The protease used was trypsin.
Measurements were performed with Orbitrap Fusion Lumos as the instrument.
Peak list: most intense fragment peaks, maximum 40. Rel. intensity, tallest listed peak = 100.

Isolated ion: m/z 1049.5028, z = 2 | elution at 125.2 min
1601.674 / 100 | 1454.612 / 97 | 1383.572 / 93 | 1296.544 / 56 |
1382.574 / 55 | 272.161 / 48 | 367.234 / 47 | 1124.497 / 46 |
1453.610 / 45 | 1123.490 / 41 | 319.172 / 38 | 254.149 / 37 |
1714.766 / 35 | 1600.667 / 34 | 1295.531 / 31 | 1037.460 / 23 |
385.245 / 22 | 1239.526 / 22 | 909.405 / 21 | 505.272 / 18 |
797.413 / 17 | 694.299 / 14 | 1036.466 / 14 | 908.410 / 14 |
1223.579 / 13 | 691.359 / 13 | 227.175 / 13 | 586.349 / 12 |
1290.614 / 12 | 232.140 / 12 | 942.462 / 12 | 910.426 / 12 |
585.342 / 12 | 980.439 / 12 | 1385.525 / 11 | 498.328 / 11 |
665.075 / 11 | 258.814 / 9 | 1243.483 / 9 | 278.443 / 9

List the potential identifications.
GLTLLFASGDSGAGC[Carbamidomethyl]WSVSGR - confident

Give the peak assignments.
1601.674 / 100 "unknown" | 1454.612 / 97 "unknown" | 1383.572 / 93 "y14 isotope" | 1296.544 / 56 "unknown" |
1382.574 / 55 "y14" | 272.161 / 48 "b3" | 367.234 / 47 "b4-H2O" | 1124.497 / 46 "y11 isotope" |
1453.610 / 45 "y15" | 1123.490 / 41 "y11" | 319.172 / 38 "y3" | 254.149 / 37 "b3-H2O" |
1714.766 / 35 "unknown" | 1600.667 / 34 "y16" | 1295.531 / 31 "y13" | 1037.460 / 23 "unknown" |
385.245 / 22 "b4" | 1239.526 / 22 "unknown" | 909.405 / 21 "unknown" | 505.272 / 18 "y5" |
797.413 / 17 "unknown" | 694.299 / 14 "unknown" | 1036.466 / 14 "y10" | 908.410 / 14 "y8" |
1223.579 / 13 "unknown" | 691.359 / 13 "y6" | 227.175 / 13 "int. LL" | 586.349 / 12 "unknown" |
1290.614 / 12 "unknown" | 232.140 / 12 "y2" | 942.462 / 12 "unknown" | 910.426 / 12 "unknown" |
585.342 / 12 "unknown" | 980.439 / 12 "unknown" | 1385.525 / 11 "unknown" | 498.328 / 11 "b5" |
665.075 / 11 "unknown" | 258.814 / 9 "unknown" | 1243.483 / 9 "unknown" | 278.443 / 9 "unknown"

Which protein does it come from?
Tripeptidyl-peptidase 1 (TPP1, O14773), residues 351 to 371.

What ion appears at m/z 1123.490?
The signal at m/z 1123.490 corresponds to y11, namely the last 11 residues (SGAGCWSVSGR), charge 1+.

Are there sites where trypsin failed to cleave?
No site was missed.